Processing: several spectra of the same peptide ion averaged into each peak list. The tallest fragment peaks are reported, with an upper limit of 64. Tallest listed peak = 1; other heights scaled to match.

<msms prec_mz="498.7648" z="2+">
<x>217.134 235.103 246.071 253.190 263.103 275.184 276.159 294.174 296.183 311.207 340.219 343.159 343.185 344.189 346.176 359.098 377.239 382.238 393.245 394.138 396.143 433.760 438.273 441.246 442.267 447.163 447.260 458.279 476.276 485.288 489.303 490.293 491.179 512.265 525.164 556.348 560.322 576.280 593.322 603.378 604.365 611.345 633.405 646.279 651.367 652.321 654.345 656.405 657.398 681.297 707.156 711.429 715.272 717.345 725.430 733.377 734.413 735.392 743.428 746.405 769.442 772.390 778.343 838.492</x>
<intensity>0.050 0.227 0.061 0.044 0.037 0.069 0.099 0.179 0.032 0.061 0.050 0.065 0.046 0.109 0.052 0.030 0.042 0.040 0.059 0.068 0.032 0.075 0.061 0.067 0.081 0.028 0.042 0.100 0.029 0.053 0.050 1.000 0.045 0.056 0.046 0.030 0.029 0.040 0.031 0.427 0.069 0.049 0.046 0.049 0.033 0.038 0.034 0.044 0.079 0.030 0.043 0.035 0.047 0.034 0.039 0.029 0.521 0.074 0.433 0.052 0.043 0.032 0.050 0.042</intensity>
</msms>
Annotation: 235.103 -> a2; 263.103 -> b2; 294.174 -> y2; 344.189 -> PVF internal; 393.245 -> y3; 394.138 -> b3; 441.246 -> y7(2+); 490.293 -> y4; 603.378 -> y5; 734.413 -> y6
Candidate peptides:
  DFMIPVFK: 99%
Formula: C49H73N9O11S
Calculated monoisotopic mass: 995.5150 Da
Intensity explained: 47%
Cleavages seen: 6 of 7
Order taken from the database: F7-K8

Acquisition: Material from Zea mays was analysed. Fragmentation type: CID.